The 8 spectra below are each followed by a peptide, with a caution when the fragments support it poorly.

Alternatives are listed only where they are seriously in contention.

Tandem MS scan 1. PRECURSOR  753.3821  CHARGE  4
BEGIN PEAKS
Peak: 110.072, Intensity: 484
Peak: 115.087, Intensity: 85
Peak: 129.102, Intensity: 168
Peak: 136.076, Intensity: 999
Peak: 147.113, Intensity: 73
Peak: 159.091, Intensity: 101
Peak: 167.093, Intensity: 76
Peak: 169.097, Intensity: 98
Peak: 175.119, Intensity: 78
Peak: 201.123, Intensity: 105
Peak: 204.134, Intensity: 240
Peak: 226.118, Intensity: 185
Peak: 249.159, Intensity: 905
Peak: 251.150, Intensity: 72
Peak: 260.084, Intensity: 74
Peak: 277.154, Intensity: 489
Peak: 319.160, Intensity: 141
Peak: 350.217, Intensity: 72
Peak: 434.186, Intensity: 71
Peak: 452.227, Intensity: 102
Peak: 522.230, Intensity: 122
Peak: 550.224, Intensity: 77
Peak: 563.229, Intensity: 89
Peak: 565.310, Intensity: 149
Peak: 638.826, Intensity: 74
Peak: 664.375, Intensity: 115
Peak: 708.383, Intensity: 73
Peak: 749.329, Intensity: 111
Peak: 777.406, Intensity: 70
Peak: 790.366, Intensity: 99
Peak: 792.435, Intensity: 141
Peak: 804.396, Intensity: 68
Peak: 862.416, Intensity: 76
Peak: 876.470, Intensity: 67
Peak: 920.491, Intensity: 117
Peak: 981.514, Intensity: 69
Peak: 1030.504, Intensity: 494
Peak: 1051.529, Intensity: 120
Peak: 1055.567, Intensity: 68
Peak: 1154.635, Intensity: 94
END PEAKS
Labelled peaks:
- y1, 147.113
- y2, 204.134
- y3, 319.160
- y4, 434.186
- y5, 563.229
- y7, 749.329
- y8, 862.416
- y10, 1030.504
- y15(2+), 790.366
- b2, 277.154
- y1-H2O, 129.102
- a2, 249.159
- PA internal, 169.097
- VT internal, 201.123
- PEEGH internal, 550.224
- imm(H), 110.072
- imm(Y), 136.076
- imm(W), 159.091
Candidate: YLVTWSNRPISIPEEGHPALSVEDDGK selected as M+1 (highly likely, 85%); anything else (less likely, 15%)
Elemental formula: C134H205N35O44
Calculated mass: 3008.4880 Da
Observed mass: 3009.499 Da (M+1 peak)
Order not fixed by the main ion series: Y1-L2, V3-I12, P13-H17, P18-A19, S21-V22

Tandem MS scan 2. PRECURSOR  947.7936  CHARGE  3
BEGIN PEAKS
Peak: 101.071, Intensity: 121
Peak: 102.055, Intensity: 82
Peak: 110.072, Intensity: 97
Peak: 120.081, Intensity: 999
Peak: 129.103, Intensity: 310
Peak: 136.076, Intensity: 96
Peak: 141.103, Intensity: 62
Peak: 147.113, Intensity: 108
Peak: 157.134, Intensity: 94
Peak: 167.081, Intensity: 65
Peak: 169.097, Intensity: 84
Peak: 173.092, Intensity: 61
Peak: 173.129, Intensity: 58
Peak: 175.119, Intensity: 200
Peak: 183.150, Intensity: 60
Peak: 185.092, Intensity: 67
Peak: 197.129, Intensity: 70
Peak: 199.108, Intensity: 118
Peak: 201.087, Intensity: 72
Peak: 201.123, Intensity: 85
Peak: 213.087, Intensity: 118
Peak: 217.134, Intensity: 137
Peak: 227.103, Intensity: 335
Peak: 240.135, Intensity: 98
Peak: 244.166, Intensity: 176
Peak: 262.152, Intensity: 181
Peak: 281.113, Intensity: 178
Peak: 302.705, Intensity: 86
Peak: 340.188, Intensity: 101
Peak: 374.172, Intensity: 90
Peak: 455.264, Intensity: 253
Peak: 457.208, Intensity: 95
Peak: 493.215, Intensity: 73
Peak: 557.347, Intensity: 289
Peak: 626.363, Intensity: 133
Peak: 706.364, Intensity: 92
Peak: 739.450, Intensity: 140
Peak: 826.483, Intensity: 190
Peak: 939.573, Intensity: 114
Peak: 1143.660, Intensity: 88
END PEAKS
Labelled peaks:
- y1, 175.119
- y2, 262.152
- y5, 557.347
- y6-H3PO4, 626.363
- y7-H3PO4, 739.450
- y8-H3PO4, 826.483
- y9-H3PO4, 939.573
- b2-H2O, 197.129
- PEL internal, 340.188
- PEF internal, 374.172
- imm(E), 102.055
- imm(F), 120.081
Candidate: ITDPELAENFAPEFTELSLS[+79.9663]PVVSR (highly likely, 90%)
Elemental formula: C124H194N29O45P
Calculated mass: 2840.3521 Da
Observed mass: 2840.359 Da
Order not fixed by the main ion series: I1-S20, P21-V23

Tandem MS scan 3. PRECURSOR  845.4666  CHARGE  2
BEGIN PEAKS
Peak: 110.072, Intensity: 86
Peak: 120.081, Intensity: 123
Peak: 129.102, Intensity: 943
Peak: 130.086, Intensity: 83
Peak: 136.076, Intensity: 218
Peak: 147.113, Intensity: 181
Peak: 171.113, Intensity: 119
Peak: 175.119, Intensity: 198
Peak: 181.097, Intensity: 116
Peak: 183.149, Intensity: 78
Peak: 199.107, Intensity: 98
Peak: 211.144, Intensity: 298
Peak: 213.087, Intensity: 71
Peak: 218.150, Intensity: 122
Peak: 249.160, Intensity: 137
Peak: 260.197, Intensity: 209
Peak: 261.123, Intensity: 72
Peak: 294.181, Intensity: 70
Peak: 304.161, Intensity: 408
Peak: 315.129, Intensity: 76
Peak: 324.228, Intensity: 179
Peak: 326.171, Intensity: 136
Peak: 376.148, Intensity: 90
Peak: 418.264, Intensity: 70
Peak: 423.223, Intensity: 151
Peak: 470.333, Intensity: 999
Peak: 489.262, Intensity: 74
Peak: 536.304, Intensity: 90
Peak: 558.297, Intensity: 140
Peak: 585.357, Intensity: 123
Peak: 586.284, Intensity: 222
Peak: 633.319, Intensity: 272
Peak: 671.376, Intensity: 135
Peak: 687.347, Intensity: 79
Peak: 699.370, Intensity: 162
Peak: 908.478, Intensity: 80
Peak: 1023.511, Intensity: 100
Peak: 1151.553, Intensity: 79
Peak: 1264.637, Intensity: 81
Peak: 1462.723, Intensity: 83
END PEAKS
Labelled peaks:
- y1, 147.113
- y2, 218.150
- y4, 418.264
- y8, 908.478
- y9, 1023.511
- y10, 1151.553
- y11, 1264.637
- y1-H2O, 129.102
- y1-NH3, 130.086
- b2-NH3, 211.144
- imm(F), 120.081
Candidate: VKPTLQDNQTFSLAK (almost certain, 99%)
Elemental formula: C75H124N20O24
Calculated mass: 1688.9097 Da
Observed mass: 1688.919 Da
Order not fixed by the main ion series: V1-T4, N8-F11, S12-L13

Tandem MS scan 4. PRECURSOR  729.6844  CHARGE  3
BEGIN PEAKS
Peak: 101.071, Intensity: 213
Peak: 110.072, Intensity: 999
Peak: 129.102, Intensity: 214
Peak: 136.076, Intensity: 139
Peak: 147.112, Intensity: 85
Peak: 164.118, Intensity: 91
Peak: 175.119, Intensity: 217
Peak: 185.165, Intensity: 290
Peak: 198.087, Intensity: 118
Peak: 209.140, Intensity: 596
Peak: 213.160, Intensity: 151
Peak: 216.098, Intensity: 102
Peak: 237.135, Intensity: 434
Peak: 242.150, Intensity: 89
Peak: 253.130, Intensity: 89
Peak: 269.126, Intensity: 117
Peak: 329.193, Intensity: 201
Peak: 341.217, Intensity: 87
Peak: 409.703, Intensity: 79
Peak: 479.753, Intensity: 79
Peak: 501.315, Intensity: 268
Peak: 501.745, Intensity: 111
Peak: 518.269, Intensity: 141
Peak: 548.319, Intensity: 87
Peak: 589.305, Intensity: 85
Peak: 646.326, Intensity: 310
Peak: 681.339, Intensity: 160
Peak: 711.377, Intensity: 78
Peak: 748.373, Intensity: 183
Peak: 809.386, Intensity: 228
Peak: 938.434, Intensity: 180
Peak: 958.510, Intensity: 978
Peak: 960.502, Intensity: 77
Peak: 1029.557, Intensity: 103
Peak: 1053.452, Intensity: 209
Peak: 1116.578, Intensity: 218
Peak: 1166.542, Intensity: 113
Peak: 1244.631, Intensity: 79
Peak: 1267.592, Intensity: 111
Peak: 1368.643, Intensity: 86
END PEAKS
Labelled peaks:
- y1, 175.119
- y6, 518.269
- y7, 589.305
- y8, 646.326
- y9, 809.386
- y10, 938.434
- y11, 1053.452
- y12, 1166.542
- y13, 1267.592
- y14, 1368.643
- b2, 237.135
- b6, 681.339
- b7(2+), 409.703
- b9-H2O(2+), 501.745
- a2, 209.140
- VL-CO internal, 185.165
- GGT-H2O internal, 198.087
- VL internal, 213.160
- GGT internal, 216.098
- imm(H), 110.072
- imm(Y), 136.076
Candidate: HVLEAMHTTLDEYGAGAGGTR selected as M+1 (almost certain, 99%)
Elemental formula: C92H144N28O32S
Calculated mass: 2185.0222 Da
Observed mass: 2186.031 Da (M+1 peak)
Order not fixed by the main ion series: H1-V2, L3-M6, G16-T20

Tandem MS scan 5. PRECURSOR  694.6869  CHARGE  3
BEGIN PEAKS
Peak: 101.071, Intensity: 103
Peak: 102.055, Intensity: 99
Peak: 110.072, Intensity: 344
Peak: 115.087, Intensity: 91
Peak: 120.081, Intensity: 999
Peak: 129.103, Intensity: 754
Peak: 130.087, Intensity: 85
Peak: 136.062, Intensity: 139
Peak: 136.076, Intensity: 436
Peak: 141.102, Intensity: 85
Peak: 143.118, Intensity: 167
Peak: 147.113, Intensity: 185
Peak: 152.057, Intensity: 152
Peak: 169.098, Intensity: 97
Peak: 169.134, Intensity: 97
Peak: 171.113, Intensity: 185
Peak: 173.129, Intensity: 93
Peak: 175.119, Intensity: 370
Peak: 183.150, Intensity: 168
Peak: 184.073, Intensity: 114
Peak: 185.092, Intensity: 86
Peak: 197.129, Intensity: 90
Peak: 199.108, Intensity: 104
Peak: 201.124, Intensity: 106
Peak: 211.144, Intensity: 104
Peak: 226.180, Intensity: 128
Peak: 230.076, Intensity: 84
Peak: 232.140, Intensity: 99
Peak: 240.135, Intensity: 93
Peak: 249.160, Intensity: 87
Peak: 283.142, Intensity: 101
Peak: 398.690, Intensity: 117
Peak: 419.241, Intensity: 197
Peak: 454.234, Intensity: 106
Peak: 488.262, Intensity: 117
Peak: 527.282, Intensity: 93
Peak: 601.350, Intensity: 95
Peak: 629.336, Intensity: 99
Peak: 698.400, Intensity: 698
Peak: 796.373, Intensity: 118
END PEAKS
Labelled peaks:
- y1, 175.119
- y3, 419.241
- y6, 796.373
- y6(2+), 398.690
- b2, 171.113
- y4-H3PO4, 488.262
- y5-H3PO4, 601.350
- y6-H3PO4, 698.400
- a2, 143.118
- VP-CO internal, 169.134
- IP-CO internal, 183.150
- VP internal, 197.129
- PT internal, 199.108
- IP internal, 211.144
- DN internal, 230.076
- PTSGLA internal, 527.282
- imm(F), 120.081
Candidate: GLDNVPTSGLAFIPLS[+79.9663]PFR selected as M+1 (more likely than not, 80%); anything else (less likely, 20%)
Observed mass: 2081.039 Da (M+1 peak)

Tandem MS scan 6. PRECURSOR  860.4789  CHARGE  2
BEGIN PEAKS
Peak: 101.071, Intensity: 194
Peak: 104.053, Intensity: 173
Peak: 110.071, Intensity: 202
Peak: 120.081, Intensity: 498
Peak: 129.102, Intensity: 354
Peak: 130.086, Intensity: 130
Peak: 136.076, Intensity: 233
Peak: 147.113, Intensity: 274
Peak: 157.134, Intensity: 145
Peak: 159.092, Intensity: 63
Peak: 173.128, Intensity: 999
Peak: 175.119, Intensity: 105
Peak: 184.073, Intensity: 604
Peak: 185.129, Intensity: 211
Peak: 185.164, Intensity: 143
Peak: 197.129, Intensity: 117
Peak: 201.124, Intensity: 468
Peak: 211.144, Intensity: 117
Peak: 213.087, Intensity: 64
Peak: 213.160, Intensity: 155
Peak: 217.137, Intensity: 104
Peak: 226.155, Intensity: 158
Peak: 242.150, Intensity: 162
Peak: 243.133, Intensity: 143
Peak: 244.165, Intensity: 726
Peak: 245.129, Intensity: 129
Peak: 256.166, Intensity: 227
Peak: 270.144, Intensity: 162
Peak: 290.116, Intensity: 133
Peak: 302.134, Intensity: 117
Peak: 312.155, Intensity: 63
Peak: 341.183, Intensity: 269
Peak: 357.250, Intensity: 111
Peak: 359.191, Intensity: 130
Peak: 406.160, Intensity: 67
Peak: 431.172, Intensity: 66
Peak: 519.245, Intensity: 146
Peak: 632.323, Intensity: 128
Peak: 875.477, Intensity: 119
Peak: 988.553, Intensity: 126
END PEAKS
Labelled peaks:
- y1, 147.113
- y2, 244.165
- y3, 357.250
- y7, 875.477
- y8, 988.553
- b2, 201.124
- b4, 359.191
- y1-H2O, 129.102
- y1-NH3, 130.086
- y2-H2O, 226.155
- b3-H2O, 270.144
- b4-H2O, 341.183
- a2, 173.128
- LP internal, 211.144
- ML-CO internal, 217.137
- LQ internal, 242.150
- LE internal, 243.133
- ML internal, 245.129
- SAM internal, 290.116
- EEF internal, 406.160
- LEEF internal, 519.245
- imm(Q), 101.071
- imm(M), 104.053
- imm(F), 120.081
Candidate: TVSAMLQILEEFLPK selected as M+1 (almost certain, 98%)
Elemental formula: C79H131N17O23S
Calculated mass: 1717.9324 Da
Observed mass: 1718.943 Da (M+1 peak)
Order not fixed by the main ion series: T1-V2, S3-A4, M5-Q7, L9-F12

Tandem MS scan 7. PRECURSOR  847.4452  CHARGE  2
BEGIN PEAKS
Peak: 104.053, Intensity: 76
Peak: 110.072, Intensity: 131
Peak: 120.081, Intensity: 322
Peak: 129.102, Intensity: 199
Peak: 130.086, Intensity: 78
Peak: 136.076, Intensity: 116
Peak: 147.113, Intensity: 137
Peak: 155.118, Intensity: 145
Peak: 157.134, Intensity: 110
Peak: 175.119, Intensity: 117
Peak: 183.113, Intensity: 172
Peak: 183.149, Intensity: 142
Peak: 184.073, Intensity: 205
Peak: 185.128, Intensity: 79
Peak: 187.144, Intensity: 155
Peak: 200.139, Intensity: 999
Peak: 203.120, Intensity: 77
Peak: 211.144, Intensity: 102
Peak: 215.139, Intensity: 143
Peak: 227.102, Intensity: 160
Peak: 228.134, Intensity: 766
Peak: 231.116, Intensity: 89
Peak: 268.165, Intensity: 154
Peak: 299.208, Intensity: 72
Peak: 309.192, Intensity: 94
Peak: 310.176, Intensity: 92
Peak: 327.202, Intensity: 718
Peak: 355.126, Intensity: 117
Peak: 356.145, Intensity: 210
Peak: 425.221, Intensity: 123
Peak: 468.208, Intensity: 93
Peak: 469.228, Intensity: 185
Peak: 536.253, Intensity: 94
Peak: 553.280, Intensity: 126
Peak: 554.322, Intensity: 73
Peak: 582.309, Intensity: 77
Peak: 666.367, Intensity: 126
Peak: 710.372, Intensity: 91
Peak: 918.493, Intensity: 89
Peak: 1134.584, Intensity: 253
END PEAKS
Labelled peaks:
- y1, 147.113
- y3, 425.221
- y4, 553.280
- y5, 666.367
- y9, 1134.584
- b2, 228.134
- b3, 327.202
- y1-H2O, 129.102
- y1-NH3, 130.086
- y4-NH3, 536.253
- b3-H2O, 309.192
- b3-NH3, 310.176
- a2, 200.139
- a3, 299.208
- VM-CO internal, 203.120
- PE internal, 227.102
- VM internal, 231.116
- PEE internal, 356.145
- PEEL internal, 469.228
- PEELL internal, 582.309
- PEELLQ internal, 710.372
- imm(M), 104.053
- imm(F), 120.081
Candidate: NLVMTPEELLQFMK selected as M+1 (almost certain, 99%)
Elemental formula: C76H125N17O22S2
Calculated mass: 1691.8627 Da
Observed mass: 1692.876 Da (M+1 peak)
Order not fixed by the main ion series: N1-L2, M4-T5, P6-L9, F12-M13

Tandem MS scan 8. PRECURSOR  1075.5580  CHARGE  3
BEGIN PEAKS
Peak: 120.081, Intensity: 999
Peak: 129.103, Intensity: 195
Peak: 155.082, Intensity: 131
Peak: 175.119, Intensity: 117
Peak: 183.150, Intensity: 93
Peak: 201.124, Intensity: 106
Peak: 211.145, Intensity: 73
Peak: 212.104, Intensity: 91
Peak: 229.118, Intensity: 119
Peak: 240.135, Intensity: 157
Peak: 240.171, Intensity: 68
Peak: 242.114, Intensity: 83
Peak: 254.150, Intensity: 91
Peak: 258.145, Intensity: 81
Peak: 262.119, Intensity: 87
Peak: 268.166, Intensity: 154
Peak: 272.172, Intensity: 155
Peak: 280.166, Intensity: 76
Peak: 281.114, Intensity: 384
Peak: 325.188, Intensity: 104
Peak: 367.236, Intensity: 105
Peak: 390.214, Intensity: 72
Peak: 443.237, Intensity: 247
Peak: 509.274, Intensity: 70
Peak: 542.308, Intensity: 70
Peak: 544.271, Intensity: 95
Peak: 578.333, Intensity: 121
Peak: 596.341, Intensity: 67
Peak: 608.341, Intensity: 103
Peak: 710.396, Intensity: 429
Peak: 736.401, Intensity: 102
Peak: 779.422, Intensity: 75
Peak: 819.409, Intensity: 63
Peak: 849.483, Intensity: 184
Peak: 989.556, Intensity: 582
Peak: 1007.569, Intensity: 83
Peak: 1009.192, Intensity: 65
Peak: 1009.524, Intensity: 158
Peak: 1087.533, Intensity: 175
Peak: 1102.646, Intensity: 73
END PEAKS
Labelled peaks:
- y1, 175.119
- y2, 272.172
- y4, 443.237
- y5, 542.308
- y7, 710.396
- y10, 1087.533
- y10(2+), 544.271
- b6, 596.341
- y8-H3PO4, 779.422
- y8-H3PO4(2+), 390.214
- y10-H3PO4, 989.556
- y11-H3PO4, 1102.646
- b3-H2O, 254.150
- b6-H2O, 578.333
- b8-H2O, 736.401
- b9-H2O, 849.483
- PG internal, 155.082
- LP-CO internal, 183.150
- IS internal, 201.124
- LP internal, 211.145
- PN internal, 212.104
- SPG internal, 242.114
- PGI internal, 268.166
- PNI internal, 325.188
- PGIV internal, 367.236
- PGSPGI internal, 509.274
Candidate: VATPNISALPLSPGSPGIVT[+79.9663]AIPLS[+79.9663]PAVGNPR selected as M+1 (more likely than not, 70%); anything else (less likely, 30%)
Observed mass: 3223.652 Da (M+1 peak)

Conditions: Taxonomy: Neurospora crassa. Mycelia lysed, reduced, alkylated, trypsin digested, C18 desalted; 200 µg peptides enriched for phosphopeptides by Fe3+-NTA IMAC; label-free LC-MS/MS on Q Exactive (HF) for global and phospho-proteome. Protease: trypsin.